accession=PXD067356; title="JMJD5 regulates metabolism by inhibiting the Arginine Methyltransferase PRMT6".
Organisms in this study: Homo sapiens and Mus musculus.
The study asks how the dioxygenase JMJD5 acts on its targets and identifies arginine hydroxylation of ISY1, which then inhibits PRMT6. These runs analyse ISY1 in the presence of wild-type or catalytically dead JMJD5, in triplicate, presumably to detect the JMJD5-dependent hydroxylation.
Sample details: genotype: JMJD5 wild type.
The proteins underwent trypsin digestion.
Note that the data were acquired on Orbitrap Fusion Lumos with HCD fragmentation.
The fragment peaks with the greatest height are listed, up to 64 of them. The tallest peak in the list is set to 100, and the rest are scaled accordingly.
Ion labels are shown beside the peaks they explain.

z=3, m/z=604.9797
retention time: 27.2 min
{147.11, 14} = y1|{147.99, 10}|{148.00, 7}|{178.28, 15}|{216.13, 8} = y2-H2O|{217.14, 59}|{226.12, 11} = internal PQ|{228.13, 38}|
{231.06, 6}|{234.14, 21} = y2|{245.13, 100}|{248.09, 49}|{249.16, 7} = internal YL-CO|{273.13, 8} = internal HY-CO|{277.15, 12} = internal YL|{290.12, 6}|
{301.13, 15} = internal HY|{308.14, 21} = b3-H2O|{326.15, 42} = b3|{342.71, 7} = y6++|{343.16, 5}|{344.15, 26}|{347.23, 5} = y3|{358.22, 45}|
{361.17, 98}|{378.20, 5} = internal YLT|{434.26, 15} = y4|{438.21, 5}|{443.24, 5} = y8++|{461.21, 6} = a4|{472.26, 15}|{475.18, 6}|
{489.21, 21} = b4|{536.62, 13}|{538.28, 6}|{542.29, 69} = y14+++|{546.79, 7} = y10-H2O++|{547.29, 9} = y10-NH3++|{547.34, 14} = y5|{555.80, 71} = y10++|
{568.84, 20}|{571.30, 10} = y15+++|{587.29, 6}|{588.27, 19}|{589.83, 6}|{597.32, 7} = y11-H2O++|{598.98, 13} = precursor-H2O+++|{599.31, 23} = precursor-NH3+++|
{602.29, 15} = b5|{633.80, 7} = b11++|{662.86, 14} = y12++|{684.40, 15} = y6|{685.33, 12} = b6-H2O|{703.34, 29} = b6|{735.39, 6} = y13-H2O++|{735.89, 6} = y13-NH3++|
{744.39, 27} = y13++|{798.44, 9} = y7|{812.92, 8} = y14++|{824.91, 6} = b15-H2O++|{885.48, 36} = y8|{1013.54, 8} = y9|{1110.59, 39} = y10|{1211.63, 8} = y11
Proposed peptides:
1. TSHYLTPQSNHLSLSK (99%)
Mods: none | Monoisotopic mass: 1811.9166 Da | Error: +0.4 ppm | Matched intensity: 55% | Bond coverage: 15 of 15 | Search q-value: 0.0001 | Residues whose order the peaks leave open: none